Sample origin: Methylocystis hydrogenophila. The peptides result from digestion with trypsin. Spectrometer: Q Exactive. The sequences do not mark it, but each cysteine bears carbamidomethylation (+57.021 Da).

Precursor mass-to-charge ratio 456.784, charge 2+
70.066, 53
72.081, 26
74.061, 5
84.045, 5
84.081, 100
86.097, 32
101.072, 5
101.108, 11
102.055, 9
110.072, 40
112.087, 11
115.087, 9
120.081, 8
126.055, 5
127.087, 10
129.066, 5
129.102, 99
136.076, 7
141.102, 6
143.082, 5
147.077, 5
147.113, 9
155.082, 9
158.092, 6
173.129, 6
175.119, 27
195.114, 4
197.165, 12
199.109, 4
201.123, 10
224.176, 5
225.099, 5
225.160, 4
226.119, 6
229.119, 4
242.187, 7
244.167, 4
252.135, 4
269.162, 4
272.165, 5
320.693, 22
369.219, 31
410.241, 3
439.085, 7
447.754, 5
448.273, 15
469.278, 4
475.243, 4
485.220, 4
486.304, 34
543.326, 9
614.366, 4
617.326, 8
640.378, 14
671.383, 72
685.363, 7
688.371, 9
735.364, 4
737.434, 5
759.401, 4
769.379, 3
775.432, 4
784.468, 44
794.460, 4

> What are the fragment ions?
imm. P 70.066
imm. T 74.061
imm. Q-NH3 84.045
imm. K-NH3 84.081
imm. L/I 86.097
imm. Q 101.072
a(1) 101.108
imm. R-NH3 112.087
y(1)-NH3 158.092
y(1) 175.119
b(2)-H2O 224.176
b(2)-NH3 225.160
b(2) 242.187
b(4)-NH3 410.241
prec-NH3++ 448.273
y(4)-NH3 469.278
y(4) 486.304
y(5) 614.366
y(6) 671.383
y(7) 784.468

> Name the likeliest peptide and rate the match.
1) KLGQPTLR (prob. 99%)

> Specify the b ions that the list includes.
b2.

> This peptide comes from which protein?
DNA starvation/stationary phase protection protein (F7D13_09235, A0ABX6EIJ9, Methylocystis rosea), residues 88 to 95; the same sequence is also encoded elsewhere (other genes: 1).

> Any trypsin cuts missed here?
The sequence shows 1: after K1.